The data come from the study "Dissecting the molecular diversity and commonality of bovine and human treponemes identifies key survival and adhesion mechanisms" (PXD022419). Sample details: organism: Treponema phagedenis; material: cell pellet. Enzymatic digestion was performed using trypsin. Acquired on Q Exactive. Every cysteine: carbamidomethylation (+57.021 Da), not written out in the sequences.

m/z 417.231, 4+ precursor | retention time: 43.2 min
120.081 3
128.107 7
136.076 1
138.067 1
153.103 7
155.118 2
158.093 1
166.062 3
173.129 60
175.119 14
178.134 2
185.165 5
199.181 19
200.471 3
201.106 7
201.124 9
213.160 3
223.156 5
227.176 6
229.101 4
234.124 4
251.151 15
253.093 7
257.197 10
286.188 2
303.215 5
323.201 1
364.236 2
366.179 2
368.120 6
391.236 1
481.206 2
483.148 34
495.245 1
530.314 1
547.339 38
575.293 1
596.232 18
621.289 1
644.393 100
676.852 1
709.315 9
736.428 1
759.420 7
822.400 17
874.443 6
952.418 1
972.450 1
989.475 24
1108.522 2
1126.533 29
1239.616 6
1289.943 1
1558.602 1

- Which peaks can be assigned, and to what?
  y1 +R 175.119 | y2 +K 303.215 | y4 +ML 547.339 | y5 +P 644.393 | y6 +D 759.420 | y7 +D 874.443 | y8 +D 989.475 | y8^2 495.245 | y9 +H 1126.533 | y10 +L 1239.616 | y11^2 +I 676.852 | b2 +TV 201.124 | y1-17 158.093 | y2-17 286.188 | y4-17 530.314 | y8-17 972.450 | y9-18 1108.522 | a2 173.129 | internal VL-28 185.165 | internal LI-28 199.181 | internal PM-28 201.106 | internal VL 213.160 | internal LH-28 223.156 | internal LI 227.176 | internal PM 229.101 | internal LH 251.151 | internal HD 253.093 | internal ILH 364.236 | internal LHD 366.179 | internal HDD 368.120 | internal LHDD 481.206 | internal HDDD 483.148

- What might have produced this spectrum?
  TVLILHDDDPMLKR [0.99]